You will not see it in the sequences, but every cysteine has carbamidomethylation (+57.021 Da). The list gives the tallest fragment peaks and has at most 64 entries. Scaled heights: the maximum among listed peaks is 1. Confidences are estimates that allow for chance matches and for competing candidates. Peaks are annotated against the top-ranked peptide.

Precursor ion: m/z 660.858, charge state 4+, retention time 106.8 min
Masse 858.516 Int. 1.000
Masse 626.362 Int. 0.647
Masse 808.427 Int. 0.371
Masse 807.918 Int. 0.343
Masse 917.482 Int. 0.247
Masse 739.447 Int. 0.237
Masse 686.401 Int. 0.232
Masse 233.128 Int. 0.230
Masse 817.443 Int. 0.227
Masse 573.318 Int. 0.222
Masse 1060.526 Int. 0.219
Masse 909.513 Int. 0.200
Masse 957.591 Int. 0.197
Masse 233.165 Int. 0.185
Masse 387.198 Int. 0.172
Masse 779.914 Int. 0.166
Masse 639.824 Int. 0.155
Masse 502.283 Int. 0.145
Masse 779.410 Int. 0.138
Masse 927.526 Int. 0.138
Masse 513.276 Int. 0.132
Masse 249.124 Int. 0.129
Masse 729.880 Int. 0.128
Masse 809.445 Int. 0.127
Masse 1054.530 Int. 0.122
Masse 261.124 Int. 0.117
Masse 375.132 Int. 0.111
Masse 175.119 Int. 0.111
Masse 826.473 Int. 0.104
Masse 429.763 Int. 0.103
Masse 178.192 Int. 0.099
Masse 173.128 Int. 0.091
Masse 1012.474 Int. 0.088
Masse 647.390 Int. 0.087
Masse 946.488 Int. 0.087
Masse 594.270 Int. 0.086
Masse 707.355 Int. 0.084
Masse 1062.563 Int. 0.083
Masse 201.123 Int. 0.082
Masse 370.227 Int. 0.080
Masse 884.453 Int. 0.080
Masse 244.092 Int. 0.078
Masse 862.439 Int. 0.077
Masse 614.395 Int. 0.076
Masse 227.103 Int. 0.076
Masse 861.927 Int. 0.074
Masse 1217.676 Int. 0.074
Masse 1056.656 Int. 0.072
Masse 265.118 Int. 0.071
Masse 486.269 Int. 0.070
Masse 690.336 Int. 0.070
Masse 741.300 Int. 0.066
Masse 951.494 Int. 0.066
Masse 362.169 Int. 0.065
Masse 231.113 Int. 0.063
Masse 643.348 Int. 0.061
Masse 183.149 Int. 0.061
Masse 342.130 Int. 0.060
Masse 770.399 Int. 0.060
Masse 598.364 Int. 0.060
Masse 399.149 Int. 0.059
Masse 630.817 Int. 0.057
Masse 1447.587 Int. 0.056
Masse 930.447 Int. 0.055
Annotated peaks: 614.395 y(5)+ | 858.516 y(7)+ +PF | 429.763 y(7)++ | 957.591 y(8)+ +V | 1056.656 y(9)+ +V | 779.410 y(13)++ | 807.918 y(14)++ +G | 951.494 y(17)++ +STV | 513.276 b(5)+ | 626.362 b(6)+ +L | 739.447 b(7)+ +I | 370.227 b(7)++ | 826.473 b(8)+ +S | 927.526 b(9)+ +T | 770.399 y(13)-H2O++ | 809.445 b(8)-NH3+ | 909.513 b(9)-H2O+ | 598.364 a(6)+ | 173.128 internal-IS-CO | 201.123 internal-IS | 227.103 internal-PE | 342.130 internal-PED | 375.132 internal-DCV | 399.149 internal-GPED | 779.914 y(13)++ 13C
Rank 1: GRAEVLISTVGPEDCVVPFLTRPK
Assignment confidence: fairly high, 90%
Next best: nothing close
Elemental formula: C117H194N32O35S
Explained intensity: 48%
Protein match: Methionine--tRNA ligase, cytoplasmic (MARS1, P56192)
Protein positions: 24-47
Organism: Homo sapiens
Observed mass: 2639.403 Da
Residues whose order the peaks leave open: G1-V5, P12-C15, P18-F19, L20-K24

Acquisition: Source organism: Homo sapiens. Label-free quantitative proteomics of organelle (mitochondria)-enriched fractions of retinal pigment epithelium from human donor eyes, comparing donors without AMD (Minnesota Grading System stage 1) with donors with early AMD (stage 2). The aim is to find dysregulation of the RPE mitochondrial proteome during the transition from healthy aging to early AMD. Sample conditions: material: retinal pigment epithelium, organelle-enriched fraction; clinical group: no AMD (Minnesota Grading System stage 1). The enzyme used for digestion was trypsin. MS/MS acquired on Orbitrap Fusion Lumos.